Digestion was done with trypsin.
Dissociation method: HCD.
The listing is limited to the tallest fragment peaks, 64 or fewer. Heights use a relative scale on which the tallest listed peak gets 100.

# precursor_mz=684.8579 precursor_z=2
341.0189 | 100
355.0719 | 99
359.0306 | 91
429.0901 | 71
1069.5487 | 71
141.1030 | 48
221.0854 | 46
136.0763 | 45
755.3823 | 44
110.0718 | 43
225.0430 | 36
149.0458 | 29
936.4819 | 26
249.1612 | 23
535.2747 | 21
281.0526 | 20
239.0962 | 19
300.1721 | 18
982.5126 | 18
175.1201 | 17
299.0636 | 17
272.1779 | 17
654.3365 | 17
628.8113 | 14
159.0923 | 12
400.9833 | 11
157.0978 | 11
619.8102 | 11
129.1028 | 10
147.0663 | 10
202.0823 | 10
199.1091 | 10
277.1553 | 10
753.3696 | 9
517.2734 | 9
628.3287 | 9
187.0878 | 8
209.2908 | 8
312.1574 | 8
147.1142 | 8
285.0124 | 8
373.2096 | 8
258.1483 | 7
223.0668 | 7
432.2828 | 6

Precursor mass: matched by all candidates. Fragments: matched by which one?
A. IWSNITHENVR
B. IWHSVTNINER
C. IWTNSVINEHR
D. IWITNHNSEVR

A, sequence IWSNITHENVR. b and y ions matched to peaks: 8 for A, 4 for B, 4 for C and 4 for D.

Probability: 99%
Identified fragments:
  110.07 immonium H
  159.09 immonium W
  175.12 y1
  272.18 a2
  300.17 b2
  517.27 y4
  535.27 y9^2
  619.81 y10-NH3^2
  654.34 y5
  755.38 y6
  982.51 y8
  1069.55 y9